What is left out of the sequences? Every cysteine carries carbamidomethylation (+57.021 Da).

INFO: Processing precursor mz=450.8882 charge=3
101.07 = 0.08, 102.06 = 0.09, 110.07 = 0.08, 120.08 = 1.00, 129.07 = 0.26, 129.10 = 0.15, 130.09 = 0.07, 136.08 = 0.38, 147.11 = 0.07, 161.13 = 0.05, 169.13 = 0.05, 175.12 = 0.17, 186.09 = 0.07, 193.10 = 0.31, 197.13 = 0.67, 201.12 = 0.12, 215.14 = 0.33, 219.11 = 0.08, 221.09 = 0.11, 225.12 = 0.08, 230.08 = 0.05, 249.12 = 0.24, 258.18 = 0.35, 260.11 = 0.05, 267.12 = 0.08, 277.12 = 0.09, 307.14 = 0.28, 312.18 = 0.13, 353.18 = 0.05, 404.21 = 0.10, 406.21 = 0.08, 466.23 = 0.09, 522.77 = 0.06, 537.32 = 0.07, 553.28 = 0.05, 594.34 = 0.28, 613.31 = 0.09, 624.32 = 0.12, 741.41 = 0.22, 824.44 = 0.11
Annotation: y1 147.11, y4 537.32, y5 594.34, y6 741.41, y1-H2O 129.10, y1-NH3 130.09, y7-CH4SO 824.44, b2-H2O 225.12, a1 102.06, a2 215.14, imm F 120.08, imm Y 136.08
Peptide call: EIGYM(+15.99)FGAYRK
Probability correct: 90%
Formula: C62H91N15O17S; Calculated monoisotopic mass: 1349.6438 Da

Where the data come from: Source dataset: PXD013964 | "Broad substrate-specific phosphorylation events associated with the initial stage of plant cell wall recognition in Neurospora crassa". The sample was sourced from Neurospora crassa. Conditions of this sample: strain: FGSC 2489; genotype: wild type; medium: Vogel's salts, pre-grown on 2% sucrose; treatment: D-galacturonic acid + L-rhamnose; dose: 1 mM each; time: 2 minute. Proteolysis: trypsin. The experiment used Q Exactive as its mass spectrometer.